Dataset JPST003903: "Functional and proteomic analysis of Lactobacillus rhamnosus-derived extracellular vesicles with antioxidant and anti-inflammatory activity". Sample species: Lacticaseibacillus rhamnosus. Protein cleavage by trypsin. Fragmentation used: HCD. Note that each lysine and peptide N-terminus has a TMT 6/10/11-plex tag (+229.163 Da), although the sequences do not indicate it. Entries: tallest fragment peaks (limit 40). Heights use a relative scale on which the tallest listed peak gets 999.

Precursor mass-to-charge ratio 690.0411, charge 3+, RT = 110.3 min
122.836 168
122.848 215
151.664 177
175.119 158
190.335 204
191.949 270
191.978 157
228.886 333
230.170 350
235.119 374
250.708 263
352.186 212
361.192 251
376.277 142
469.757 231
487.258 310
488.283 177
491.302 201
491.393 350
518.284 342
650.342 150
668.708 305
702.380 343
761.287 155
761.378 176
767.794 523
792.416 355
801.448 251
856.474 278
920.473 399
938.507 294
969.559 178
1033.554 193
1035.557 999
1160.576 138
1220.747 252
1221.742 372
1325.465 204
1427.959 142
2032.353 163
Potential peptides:
1. TAM[Oxidation]TAAQLPHVVDEAIR (99%)
Modifications: oxidation on M3
Chemical formula: C86[13C]4H151N24[15N]O28S
Precursor error: +1.4 ppm
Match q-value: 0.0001
Protein match: Pyruvate oxidase (spxB, A0A508Z1H3)
Position in protein: 133-149
Neutral mass: 2067.101 Da
Order taken from the database: T1-T4, V12-D13, E14-I16
Ion assignments:
175.12  y1
230.17  tag ion
469.76  y8^2
488.28  y4
518.28  y9^2
650.34  b4
668.71  precursor-CH4SO^3
702.38  y6
792.42  b6
801.45  y7
856.47  b7-CH4SO
920.47  b7
938.51  y8
969.56  b8-CH4SO
1033.55  b8
1035.56  y9